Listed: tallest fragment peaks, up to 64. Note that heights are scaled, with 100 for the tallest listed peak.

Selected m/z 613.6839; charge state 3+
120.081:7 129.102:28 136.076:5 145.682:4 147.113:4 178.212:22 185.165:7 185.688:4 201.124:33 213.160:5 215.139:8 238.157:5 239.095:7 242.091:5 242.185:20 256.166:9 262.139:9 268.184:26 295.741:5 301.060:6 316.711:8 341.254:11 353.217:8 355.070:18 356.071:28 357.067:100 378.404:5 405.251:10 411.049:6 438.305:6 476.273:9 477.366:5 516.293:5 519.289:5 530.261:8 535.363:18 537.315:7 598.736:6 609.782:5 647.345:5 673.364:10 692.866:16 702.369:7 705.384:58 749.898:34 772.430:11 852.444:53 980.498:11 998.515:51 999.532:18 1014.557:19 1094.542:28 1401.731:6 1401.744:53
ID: LKVPPPINQFTQTLDK, probability 99%
Calculated mass: 1838.0302 Da; Precursor error: -0.2 ppm; Bonds covered: 12 of 15; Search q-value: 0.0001
Identified fragments: [(120.081, "imm. F"), (129.102, "y1-H2O+"), (147.113, "y1+"), (215.139, "TL internal"), (242.185, "b2+"), (262.139, "y2+"), (268.184, "b5++"), (316.711, "b6++"), (341.254, "b3+"), (405.251, "PPPI internal"), (438.305, "b4+"), (476.273, "y4+"), (519.289, "PPPIN internal"), (535.363, "b5+"), (692.866, "y12-NH3++"), (705.384, "y6+"), (749.898, "y13++"), (852.444, "y7+"), (980.498, "y8+"), (1094.542, "y9+"), (1401.744, "y12+")]

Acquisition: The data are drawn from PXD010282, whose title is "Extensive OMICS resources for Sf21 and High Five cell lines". The study covers Spodoptera frugiperda and Trichoplusia ni. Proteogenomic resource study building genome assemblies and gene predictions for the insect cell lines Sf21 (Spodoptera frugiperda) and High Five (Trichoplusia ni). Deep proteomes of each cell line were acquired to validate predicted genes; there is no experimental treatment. Sample conditions: strain: High Five; material: cells; extract: tryptic peptides, high pH reversed-phase prefractionated; method: MaxQuant Andromeda peak list, HCD FTMS. The proteins underwent trypsin digestion. These are deconvoluted peaks, so an ion of higher charge, the precursor included, can appear at its 1+ m/z.